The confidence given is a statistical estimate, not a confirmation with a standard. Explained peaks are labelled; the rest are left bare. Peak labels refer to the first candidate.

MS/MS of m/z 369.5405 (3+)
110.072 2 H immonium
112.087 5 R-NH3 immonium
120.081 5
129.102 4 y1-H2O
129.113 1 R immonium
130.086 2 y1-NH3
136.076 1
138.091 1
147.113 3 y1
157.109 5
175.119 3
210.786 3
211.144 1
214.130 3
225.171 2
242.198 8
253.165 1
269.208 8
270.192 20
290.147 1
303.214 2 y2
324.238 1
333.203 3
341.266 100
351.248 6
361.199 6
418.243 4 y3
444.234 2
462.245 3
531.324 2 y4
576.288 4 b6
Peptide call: GANHPVIDRK
ID confidence: 90%
Mods: none
Elemental formula: C47H79N17O14
Monoisotopic mass: 1105.5992 Da
Precursor mass error: +0.4 ppm
Matched intensity: 13%
Bonds covered: 4 of 9
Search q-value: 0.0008
Protein: Carbamoyl phosphate synthase arginine-specific small chain (carA, P36838)
Organism: Bacillus subtilis
Order not fixed by the main ion series: G1-V6

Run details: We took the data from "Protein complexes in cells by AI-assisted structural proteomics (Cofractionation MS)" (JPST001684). The biological source of the sample is Bacillus subtilis subsp. subtilis str. 168. Recorded for this sample: strain: 168. The sample was digested using trypsin. Run on Q Exactive.